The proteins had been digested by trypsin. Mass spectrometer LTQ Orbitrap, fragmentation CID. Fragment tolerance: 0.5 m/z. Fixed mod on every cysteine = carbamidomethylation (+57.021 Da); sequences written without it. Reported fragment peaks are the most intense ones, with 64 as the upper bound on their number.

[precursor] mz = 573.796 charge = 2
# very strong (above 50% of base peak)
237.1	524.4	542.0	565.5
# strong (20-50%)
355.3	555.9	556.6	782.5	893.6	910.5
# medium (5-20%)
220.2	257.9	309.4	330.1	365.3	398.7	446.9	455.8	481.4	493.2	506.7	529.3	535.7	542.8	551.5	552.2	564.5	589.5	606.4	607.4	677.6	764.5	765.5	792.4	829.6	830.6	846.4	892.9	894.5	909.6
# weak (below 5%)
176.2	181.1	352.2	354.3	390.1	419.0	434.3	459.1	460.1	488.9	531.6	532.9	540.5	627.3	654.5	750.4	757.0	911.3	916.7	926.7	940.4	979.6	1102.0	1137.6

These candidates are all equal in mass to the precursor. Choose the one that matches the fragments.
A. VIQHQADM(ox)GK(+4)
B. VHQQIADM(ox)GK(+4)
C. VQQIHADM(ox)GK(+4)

Answer: B

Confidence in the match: 99%
Ion assignments:
237.1: b2
524.4: y9(2+)
910.5: y8
355.3: y3
782.5: y7
765.5: y7-NH3
365.3: b3
606.4: b5
764.5: y7-H2O or a7
446.9: y8-H2O(2+)
493.2: b4
589.5: b5-NH3
455.8: y8(2+)
220.2: b2-NH3
792.4: b7
654.5: y6
979.6: b9-NH3